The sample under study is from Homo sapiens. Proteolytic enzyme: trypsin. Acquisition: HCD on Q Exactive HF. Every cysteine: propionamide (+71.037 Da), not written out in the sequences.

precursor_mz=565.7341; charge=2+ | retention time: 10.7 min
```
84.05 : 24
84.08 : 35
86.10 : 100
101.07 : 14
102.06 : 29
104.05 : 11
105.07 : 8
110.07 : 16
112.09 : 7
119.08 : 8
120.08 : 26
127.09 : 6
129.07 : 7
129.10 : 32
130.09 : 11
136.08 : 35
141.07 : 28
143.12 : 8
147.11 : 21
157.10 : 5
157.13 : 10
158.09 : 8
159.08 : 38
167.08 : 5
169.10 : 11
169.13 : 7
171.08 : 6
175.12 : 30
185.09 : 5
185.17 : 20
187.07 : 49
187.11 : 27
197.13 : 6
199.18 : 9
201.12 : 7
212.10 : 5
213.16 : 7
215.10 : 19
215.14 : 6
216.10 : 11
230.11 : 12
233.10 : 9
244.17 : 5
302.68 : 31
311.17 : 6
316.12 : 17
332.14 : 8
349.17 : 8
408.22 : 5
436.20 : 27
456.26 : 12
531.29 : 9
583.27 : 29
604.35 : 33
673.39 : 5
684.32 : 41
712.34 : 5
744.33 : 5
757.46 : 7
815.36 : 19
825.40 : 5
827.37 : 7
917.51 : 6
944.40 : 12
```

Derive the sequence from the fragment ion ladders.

Precursor m/z = 565.7341, charge = 2+, neutral mass = 1129.454 Da.

Starting from water plus a proton (19.018), the y series reads from the C-terminus:
y1 175.12: +156.10 = R
y2 349.17: +174.05 = C(+71.04)
y3 436.20: +87.03 = S
y4 583.27: +147.07 = F
y5 684.32: +101.05 = T
y6 815.36: +131.04 = M
y7 944.40: +129.04 = E
MH+ exceeds the last y ion by 186.06, corresponding to a gap that fits W, or A + D, or E + G (order open)

b series | from N-terminus | start H+ (1.007):
b? 187.07: +186.06 = a gap that fits W, or A + D, or E + G (order open)
b? 316.12: +129.05 = E

Together the steps give [gap 186.06]EMTFSCR, with each open stretch written as its mass.

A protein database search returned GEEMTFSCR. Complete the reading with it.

186.06 Da is GE, whose residues add up to 186.064.
Its calculated mass is 1129.453 Da, and the precursor gives 1129.454.

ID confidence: very strong
Ion assignments: b2 = 187.07, y5 = 684.32, a2 = 159.08, y1 = 175.12, E immonium = 102.06, y4 = 583.27, y3 = 436.20, F immonium = 120.08, E-H2O immonium = 84.05, y6 = 815.36, b3 = 316.12, y7 = 944.40, M immonium = 104.05, y2 = 349.17, y2-NH3 = 332.14, y1-NH3 = 158.09, R-NH3 immonium = 112.09